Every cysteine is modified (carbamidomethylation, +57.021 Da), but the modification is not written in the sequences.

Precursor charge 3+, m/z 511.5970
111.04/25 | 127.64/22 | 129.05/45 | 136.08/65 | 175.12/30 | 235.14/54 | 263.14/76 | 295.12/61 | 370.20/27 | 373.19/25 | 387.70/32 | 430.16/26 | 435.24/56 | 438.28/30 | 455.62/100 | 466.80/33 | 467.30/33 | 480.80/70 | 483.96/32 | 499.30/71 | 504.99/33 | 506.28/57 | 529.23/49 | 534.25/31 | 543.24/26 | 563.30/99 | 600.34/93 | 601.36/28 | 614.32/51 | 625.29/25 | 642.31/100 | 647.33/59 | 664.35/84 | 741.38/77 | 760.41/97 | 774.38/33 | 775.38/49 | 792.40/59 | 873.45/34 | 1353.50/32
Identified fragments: 175.12: y_1 +R, 435.24: y_3 +IM[Oxidation], 506.28: y_4 +A, 563.30: y_5 +G, 664.35: y_6 +T, 792.40: y_7 +Q, 529.23: b_5, 642.31: b_6 +I, 741.38: b_7 +V, 499.30: y_5-CH4SO, 600.34: y_6-CH4SO, 647.33: y_6-NH3, 774.38: y_7-H2O, 775.38: y_7-NH3, 387.70: y_7-H2O++, 873.45: y_8-H2O, 625.29: b_6-NH3
Top hit: VDGQEIVQTGAIM[Oxidation]R (near certain)
Precursor error: +1.8 ppm
Bonds covered: 8 of 13
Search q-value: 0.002
Observed mass: 1531.769 Da
Order not shown by the fragments: V1-E5, I12-M13

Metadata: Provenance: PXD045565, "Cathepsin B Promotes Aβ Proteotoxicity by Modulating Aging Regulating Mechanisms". The sample comes from Caenorhabditis elegans. Conditions of this sample: material: whole worm protein extract; extract: anti-Cy5 immunoprecipitation of probe-labelled proteins, gel band 20-70 kDa. Proteolysis: trypsin. Instrument and fragmentation method: Q Exactive, HCD.